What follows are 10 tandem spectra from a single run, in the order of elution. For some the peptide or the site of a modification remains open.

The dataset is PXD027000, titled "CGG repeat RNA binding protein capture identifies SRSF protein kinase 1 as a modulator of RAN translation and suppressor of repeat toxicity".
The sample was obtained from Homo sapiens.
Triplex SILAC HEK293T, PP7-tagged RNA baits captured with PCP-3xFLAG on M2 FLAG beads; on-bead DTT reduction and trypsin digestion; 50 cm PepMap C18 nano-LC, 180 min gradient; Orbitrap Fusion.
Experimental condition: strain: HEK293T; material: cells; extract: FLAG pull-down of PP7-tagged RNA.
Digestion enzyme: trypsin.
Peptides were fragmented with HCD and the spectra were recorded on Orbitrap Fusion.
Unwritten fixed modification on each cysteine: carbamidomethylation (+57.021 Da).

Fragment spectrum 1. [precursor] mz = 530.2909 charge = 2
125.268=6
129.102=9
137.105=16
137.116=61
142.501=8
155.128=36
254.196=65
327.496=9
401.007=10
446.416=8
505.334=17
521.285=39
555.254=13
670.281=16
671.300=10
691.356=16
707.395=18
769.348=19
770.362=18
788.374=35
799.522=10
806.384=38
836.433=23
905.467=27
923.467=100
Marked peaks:
y1-H2O	137.116
y1	155.128
y2	254.196
y4	505.334
p-H2O++	521.285
b5	555.254
b6	691.356
y6	707.395
b7-H2O	788.374
b7	806.384
y7	836.433
b8	905.467
y8	923.467
Plausible peptides:
  K[Label:13C(6)15N(2)]SESDK[Label:13C(6)15N(2)]DVK[Label:13C(6)15N(2)]: 0.99
Modifications: a heavy SILAC label on K1, a heavy SILAC label on K6 and a heavy SILAC label on K9 | Elemental formula: C24[13C]18H74N6[15N]6O18 | Explained intensity: 78% | Source protein: Serine/arginine-rich splicing factor 11 (SRSF11, Q05519) | Residues: 411-419 | Residues whose order the peaks leave open: S4-D5

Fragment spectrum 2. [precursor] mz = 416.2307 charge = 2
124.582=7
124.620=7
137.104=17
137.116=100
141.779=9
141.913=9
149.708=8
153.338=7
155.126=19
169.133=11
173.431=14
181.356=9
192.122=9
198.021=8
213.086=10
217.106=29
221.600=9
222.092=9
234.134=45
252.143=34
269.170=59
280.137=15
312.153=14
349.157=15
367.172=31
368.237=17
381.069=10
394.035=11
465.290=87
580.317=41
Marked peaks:
y1-H2O	137.116
y1	155.126
internal DP	213.086
b2-H2O	234.134
b2	252.143
y2	269.170
internal DPV	312.153
b3-H2O	349.157
b3	367.172
y3	368.237
y4	465.290
y5	580.317
Plausible peptides:
  DK[Label:13C(6)15N(2)]DPVNK[Label:13C(6)15N(2)]: 0.99
Modifications: a heavy SILAC label on K2 and a heavy SILAC label on K7 | Elemental formula: C22[13C]12H58N6[15N]4O13 | Explained intensity: 71% | Source protein: Small ribosomal subunit protein eS25 (RPS25, P62851) | Residues: 19-25 | Residues whose order the peaks leave open: D1-K2

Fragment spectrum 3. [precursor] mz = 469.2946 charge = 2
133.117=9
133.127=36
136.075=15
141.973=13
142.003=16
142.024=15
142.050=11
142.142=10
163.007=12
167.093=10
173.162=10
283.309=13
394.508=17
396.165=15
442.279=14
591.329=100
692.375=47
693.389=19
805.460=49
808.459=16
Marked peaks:
y5	591.329
y6	692.375
y7	805.460
Plausible peptides:
  K[Label:2H(4)]LTPQGQR[Label:13C(6)]: 0.85
Modifications: a SILAC label on K1 and a heavy SILAC label on R8 | Elemental formula: C33[13C]6H66[2H]4N14O12 | Explained intensity: 44% | Source protein: Small ribosomal subunit protein eS19 (RPS19, P39019) | Residues: 122-129 | Residues whose order the peaks leave open: P4-R8

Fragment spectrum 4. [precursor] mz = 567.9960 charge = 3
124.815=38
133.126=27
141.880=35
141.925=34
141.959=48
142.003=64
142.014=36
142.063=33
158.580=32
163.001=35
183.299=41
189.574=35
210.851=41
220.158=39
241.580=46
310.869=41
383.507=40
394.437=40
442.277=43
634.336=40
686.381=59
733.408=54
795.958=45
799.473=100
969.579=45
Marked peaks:
y1-H2O	133.126
b2	220.158
b6	634.336
y6	686.381
b7	733.408
y7	799.473
y9	969.579
Plausible peptides:
  SK[Label:2H(4)]VDEAVAVLQAHQAK[Label:2H(4)]: 0.90
Modifications: a SILAC label on K2 and a SILAC label on K16 | Elemental formula: C73H116[2H]8N22O24 | Explained intensity: 33% | Residues whose order the peaks leave open: S1-K2, V3-A6, A8-V9, Q11-K16

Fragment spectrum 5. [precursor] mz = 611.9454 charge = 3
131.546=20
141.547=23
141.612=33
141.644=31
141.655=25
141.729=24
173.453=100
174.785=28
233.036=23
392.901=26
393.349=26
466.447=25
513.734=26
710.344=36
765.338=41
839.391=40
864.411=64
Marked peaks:
y6	710.344
b6	765.338
y7	839.391
b7	864.411
Plausible peptides:
  K[Label:2H(4)]NEEMEVMEVEDEGR[Label:13C(6)]: 0.85
Modifications: a SILAC label on K1 and a heavy SILAC label on R15 | Elemental formula: C66[13C]6H114[2H]4N20O31S2 | Explained intensity: 31% | Source protein: Microfibrillar-associated protein 1 (MFAP1, P55081) | Residues: 160-174 | Residues whose order the peaks leave open: K1-E6, V10-R15

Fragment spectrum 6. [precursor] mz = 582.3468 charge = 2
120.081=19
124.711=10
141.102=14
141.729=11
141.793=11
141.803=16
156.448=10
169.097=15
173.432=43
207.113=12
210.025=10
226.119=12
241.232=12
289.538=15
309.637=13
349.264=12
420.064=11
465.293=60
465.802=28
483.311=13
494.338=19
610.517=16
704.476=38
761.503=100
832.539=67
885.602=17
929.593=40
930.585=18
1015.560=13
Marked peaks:
imm. F	120.081
internal PA-CO	141.102
internal PA	169.097
a2	207.113
internal PAG	226.119
y9++	465.293
y4	494.338
y6	704.476
y7	761.503
y8	832.539
y9	929.593
Plausible peptides:
  FSPAGPILSIR[Label:13C(6)]: 0.99
Modifications: a heavy SILAC label on R11 | Elemental formula: C48[13C]6H88N14O14 | Explained intensity: 59% | Residues whose order the peaks leave open: F1-S2, P6-I7, L8-R11

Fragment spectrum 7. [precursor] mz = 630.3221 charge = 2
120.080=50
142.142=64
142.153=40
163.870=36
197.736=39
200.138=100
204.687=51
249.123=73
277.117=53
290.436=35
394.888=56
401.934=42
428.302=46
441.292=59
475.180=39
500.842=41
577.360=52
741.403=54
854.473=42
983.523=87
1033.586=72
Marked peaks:
imm. F	120.080
a2	249.123
b2	277.117
y3	441.292
y6	741.403
y7	854.473
y8	983.523
Plausible peptides:
  FEELNADLFR[Label:13C(6)]: 0.85
Modifications: a heavy SILAC label on R10 | Elemental formula: C51[13C]6H84N14O18 | Explained intensity: 37% | Residues whose order the peaks leave open: F1-E2, N5-D7, L8-R10

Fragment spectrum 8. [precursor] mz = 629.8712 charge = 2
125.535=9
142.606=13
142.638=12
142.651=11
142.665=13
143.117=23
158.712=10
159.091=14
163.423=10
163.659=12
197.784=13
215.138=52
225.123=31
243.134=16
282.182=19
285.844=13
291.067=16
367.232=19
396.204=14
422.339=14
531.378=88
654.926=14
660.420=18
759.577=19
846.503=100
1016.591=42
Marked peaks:
imm. W	159.091
a2	215.138
b2-H2O	225.123
b2	243.134
internal PLA	282.182
y5	531.378
y6	660.420
y7	846.503
Plausible peptides:
  ELGIWEPLAVK[Label:2H(4)]: 0.90
Modifications: a SILAC label on K11 | Elemental formula: C60H91[2H]4N13O16 | Explained intensity: 55% | Source protein: T-complex protein 1 subunit gamma (CCT3, P49368) | Residues: 492-502 | Residues whose order the peaks leave open: E1-L2, G3-I4, P7-K11

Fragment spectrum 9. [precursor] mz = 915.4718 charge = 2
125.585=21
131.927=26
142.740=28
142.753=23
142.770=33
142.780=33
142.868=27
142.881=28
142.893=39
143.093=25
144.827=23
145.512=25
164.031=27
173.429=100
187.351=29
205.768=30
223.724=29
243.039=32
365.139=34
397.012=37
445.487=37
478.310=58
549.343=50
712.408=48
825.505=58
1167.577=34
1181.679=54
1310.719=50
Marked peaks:
y4	478.310
y5	549.343
y6	712.408
y7	825.505
y10	1181.679
y11	1310.719
Plausible peptides:
  ENYLEENLLYAPSLR[Label:13C(6)]: 0.90
Modifications: a heavy SILAC label on R15 | Elemental formula: C76[13C]6H126N20O27 | Explained intensity: 31% | Source protein: ATP-dependent RNA helicase DHX30 (DHX30, Q7L2E3) | Residues: 959-973 | Residues whose order the peaks leave open: E1-L4, E6-L8, P12-R15

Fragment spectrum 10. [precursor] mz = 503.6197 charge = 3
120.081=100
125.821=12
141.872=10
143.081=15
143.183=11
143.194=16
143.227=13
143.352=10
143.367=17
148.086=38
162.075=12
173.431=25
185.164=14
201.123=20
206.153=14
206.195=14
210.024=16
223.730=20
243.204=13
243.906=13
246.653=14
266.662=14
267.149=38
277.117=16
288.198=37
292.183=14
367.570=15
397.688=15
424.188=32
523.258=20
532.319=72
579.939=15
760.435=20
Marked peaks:
imm. F	120.081
y4++	266.662
a2	267.149
internal FE	277.117
y2	288.198
b3	424.188
b4	523.258
y4	532.319
y6	760.435
Plausible peptides:
  FFEVILIDPFHK[Label:2H(4)]: 0.55